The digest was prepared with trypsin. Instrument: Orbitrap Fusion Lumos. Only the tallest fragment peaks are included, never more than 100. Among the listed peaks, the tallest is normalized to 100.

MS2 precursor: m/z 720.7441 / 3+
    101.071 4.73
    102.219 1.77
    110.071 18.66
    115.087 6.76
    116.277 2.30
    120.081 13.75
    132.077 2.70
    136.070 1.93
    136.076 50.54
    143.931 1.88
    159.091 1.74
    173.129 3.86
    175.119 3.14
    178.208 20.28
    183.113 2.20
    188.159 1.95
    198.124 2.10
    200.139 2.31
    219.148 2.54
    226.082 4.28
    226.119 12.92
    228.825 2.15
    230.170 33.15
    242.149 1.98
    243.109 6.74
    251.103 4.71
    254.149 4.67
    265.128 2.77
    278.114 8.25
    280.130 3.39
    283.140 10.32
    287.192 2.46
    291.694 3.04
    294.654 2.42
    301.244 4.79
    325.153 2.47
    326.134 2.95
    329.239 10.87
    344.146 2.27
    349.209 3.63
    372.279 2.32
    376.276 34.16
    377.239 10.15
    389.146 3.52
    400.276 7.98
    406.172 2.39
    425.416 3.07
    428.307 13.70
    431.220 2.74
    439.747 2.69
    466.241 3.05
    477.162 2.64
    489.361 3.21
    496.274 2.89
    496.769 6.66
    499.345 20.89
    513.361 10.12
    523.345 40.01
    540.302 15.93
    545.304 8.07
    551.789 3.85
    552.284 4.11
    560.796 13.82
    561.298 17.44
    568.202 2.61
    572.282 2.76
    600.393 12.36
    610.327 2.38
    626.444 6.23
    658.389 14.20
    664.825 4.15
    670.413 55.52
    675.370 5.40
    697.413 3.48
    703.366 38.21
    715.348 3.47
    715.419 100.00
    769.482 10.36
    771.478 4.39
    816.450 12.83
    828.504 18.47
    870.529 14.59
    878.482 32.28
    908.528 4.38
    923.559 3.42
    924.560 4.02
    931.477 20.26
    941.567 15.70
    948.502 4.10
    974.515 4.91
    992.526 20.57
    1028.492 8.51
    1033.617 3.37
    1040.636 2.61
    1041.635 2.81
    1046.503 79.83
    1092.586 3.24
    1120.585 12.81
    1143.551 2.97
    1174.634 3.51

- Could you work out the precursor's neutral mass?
  Evaluating 3 × (m/z − 1.00728) gives 2159.210 Da.

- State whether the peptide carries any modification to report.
  Yes, the peptide has a TMT 6/10/11-plex tag on the N-terminus and a TMT 6/10/11-plex tag on K15.

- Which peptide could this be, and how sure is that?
  [+229.1629]-VVATDYNQVATVFFK[+229.1629]
P(correct): 0.99

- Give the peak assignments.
  376.276 y1 +K[+229.1629] | 523.345 y2 +F | 670.413 y3 +F | 769.482 y4 +V | 870.529 y5 +T | 941.567 y6 +A | 1040.636 y7 +V | 329.239 b1 +[+229.1629]-V | 428.307 b2 +V | 499.345 b3 +A | 600.393 b4 +T | 715.419 b5 +D | 878.482 b6 +Y | 992.526 b7 +N | 1120.585 b8 +Q | 923.559 y6-H2O | 697.413 b5-H2O | 974.515 b7-H2O | 301.244 a1 | 1092.586 a8 | 243.109 internal-NQ | 278.114 internal-YN | 406.172 internal-YNQ | 101.071 imm. Q | 120.081 imm. F | 136.076 imm. Y | 230.170 tag ion | 924.560 y6-H2O iso1 | 1041.635 y7 iso1

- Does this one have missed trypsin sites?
  No site was missed.